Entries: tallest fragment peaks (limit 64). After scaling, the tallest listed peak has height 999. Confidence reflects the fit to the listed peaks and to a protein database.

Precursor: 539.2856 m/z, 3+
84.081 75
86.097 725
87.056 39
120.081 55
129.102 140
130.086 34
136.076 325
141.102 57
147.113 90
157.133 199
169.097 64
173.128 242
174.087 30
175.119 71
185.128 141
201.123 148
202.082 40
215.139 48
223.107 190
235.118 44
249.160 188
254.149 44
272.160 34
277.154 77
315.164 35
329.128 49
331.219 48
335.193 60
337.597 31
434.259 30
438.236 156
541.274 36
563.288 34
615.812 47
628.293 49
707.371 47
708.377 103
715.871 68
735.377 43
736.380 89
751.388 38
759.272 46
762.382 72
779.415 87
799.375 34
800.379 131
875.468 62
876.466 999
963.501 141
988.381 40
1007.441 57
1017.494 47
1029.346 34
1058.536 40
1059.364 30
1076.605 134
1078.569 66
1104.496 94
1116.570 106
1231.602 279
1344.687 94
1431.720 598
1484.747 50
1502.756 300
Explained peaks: 175.119: y(1) | 331.219: y(2) | 1116.570: y(9) | 615.812: y(10)²⁺ | 715.871: y(12)²⁺ | 751.388: y(13)²⁺ | 185.128: b(2) | 272.160: b(3) | 1484.747: y(13)-NH3 | 254.149: b(3)-H2O | 157.133: a(2) | 315.164: internal-SIN | 86.097: imm(L/I) | 87.056: imm(N)
Peptide: LASINVENVETNRR picked at isotope +1
Confidence in the match: 80%
Close rivals: LASIN[+0.9840]VENVETNRR (5%)
Deamidation and a 13C precursor both add about 1 Da.
Observed mass: 1614.835 Da (M+1 peak)

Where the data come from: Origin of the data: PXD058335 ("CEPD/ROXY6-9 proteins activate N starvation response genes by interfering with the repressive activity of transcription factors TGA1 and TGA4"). Sample origin: Arabidopsis thaliana. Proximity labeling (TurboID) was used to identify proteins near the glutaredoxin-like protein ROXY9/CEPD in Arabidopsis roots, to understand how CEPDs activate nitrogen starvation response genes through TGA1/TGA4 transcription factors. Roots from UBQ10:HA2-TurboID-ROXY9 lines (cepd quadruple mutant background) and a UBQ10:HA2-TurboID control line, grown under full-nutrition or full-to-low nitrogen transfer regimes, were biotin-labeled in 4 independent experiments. Sample details: strain: Col-0; material: root; treatment: biotin 150 µM, 1 h; extract: streptavidin pull-down of biotinylated proteins. Proteins were proteolysed with trypsin. Instrument = Q Exactive HF. Fragment m/z values are singly charged equivalents where a charge could be assigned, and as recorded otherwise.